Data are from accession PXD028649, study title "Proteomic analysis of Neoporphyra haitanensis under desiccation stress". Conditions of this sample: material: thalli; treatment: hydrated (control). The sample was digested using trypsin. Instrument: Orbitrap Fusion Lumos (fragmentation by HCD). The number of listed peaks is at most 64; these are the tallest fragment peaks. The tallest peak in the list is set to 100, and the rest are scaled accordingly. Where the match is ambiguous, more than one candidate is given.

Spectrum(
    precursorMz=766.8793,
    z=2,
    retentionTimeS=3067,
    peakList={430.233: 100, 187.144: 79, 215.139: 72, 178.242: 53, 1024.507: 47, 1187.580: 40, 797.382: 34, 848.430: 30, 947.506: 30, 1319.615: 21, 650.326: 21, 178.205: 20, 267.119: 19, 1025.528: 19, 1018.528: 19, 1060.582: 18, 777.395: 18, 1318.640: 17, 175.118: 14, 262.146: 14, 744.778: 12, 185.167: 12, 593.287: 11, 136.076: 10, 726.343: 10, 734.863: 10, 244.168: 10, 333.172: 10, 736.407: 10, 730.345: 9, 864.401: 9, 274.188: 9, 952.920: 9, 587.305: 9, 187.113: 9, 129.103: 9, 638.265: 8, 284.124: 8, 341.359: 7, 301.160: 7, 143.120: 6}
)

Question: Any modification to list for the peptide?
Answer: No, none to report.

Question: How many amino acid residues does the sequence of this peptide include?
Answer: 14 residues long.

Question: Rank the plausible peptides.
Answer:
* TLMYGGIFGYPADK | 99%

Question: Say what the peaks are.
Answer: 430.23 -> y4, 187.14 -> a2, 215.14 -> b2, 1024.51 -> y10, 1187.58 -> y11, 797.38 -> y7, 650.33 -> y6, 1318.64 -> y12, 593.29 -> y5, 136.08 -> Imm-Y, 333.17 -> y3, 129.10 -> y1-H2O, 284.12 -> internal PAD

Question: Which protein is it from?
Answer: Uncharacterized protein (I4F81_003392, A0ACC3BS32, Pyropia yezoensis), residues 309 to 322.

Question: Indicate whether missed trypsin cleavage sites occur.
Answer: Count: 0.